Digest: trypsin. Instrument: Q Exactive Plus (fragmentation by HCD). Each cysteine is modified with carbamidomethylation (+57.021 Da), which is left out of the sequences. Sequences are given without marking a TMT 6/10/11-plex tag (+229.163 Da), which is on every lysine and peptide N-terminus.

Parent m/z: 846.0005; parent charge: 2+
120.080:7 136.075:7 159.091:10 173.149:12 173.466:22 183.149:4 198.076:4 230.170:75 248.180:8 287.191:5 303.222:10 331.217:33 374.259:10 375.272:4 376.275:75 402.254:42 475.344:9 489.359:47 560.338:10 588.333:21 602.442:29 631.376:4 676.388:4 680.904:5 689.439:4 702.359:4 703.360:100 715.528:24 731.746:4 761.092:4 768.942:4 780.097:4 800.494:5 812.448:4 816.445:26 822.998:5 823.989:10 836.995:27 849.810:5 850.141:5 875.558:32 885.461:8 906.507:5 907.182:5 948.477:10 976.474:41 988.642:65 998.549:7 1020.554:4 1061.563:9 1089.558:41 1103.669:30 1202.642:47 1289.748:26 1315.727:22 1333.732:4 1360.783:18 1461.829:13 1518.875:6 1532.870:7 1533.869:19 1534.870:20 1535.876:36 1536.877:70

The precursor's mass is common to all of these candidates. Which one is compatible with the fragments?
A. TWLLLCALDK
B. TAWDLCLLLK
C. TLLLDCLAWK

Candidate B: TAWDLCLLLK.

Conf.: near certain
Assignments: immonium W (159.091), cleaved tag (230.170), a1 (303.222), b1 (331.217), a2 (374.259), y1 (376.275), b2 (402.254), y2 (489.359), a3 (560.338), b3 (588.333), y3 (602.442), b4 (703.360), y4 (715.528), b5 (816.445), precursor-H2O²⁺ (836.995), y5 (875.558), a6 (948.477), b6 (976.474), y6 (988.642), a7 (1061.563), b7 (1089.558), y7 (1103.669), b8 (1202.642), y8 (1289.748), b9 (1315.727), y9 (1360.783)